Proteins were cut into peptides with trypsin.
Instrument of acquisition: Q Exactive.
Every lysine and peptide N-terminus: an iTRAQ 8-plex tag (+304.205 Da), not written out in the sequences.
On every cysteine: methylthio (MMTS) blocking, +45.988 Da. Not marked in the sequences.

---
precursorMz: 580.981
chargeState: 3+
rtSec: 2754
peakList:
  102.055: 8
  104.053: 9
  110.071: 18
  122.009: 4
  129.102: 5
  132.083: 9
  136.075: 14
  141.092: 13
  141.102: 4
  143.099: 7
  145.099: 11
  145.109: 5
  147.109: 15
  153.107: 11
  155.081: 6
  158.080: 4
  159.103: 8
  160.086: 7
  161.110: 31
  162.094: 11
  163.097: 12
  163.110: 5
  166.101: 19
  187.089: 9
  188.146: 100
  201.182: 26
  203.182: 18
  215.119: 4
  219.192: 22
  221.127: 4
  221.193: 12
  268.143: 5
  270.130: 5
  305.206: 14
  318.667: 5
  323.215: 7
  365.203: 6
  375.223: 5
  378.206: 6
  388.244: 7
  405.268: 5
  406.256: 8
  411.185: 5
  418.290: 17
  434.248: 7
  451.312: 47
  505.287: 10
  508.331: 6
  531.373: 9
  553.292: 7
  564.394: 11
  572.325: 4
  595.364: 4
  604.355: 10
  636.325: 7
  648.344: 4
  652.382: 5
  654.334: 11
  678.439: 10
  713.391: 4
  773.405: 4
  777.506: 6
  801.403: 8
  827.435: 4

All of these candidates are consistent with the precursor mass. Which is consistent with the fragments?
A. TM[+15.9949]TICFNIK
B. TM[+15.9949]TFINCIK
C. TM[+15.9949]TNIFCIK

Option B: TM[+15.9949]TFINCIK.

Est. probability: 0.99
Fragment annotation:
104.053  imm M
406.256  b1
451.312  y1
553.292  b2
564.394  y2
636.325  b3-H2O
654.334  b3
713.391  y3
773.405  a4
801.403  b4
827.435  y4